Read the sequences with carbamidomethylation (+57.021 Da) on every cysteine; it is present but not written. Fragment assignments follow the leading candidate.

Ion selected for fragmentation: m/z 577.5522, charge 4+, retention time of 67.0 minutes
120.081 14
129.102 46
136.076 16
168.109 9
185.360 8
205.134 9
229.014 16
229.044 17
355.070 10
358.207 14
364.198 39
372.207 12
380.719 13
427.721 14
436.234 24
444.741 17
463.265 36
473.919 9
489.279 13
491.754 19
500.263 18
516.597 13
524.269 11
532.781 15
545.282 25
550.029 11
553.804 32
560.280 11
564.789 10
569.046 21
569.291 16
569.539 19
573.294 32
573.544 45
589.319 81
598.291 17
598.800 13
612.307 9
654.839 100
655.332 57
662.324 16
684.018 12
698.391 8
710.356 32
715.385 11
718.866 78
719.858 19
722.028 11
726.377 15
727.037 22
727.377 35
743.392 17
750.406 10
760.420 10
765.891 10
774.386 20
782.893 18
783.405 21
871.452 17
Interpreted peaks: 120.081 (imm F), 372.207 (b_6++), 427.721 (b_7-NH3++), 436.234 (b_7++), 489.279 (y_8++), 491.754 (b_8-NH3++), 500.263 (b_8++), 545.282 (y_9-NH3++), 553.804 (y_9++), 573.294 (precursor-NH3++++), 573.544 (precursor-NH3++++ 13C), 589.319 (y_10++), 612.307 (b_5-H2O), 654.839 (y_11++), 684.018 (y_17+++), 710.356 (y_12-NH3++), 718.866 (y_12++), 726.377 (b_6-NH3), 727.037 (y_18+++), 727.377 (y_18+++ 13C), 743.392 (b_6), 760.420 (y_6-NH3), 765.891 (b_13++), 774.386 (y_13-NH3++), 782.893 (y_13++), 871.452 (b_7)
Proposed peptides: {"KERESLQQMAEVTREGFRL": "99%"}
Modifications: none
Molecular formula: C97H163N31O32S
Backbone bonds with an ion: 9 of 18
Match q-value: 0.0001
Protein: Glucosidase 2 subunit beta (PRKCSH, P14314)
Species: Homo sapiens
Residues whose order the peaks leave open: R3-L6, V12-T13, R14-L19

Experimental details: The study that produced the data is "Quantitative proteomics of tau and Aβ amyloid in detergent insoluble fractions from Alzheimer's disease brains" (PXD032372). Sample from Homo sapiens. Recorded for this sample: material: frontal cortex; clinical group: Alzheimer's disease. The proteins had been digested by Lys-N. Instrument and fragmentation method: Orbitrap Eclipse, HCD.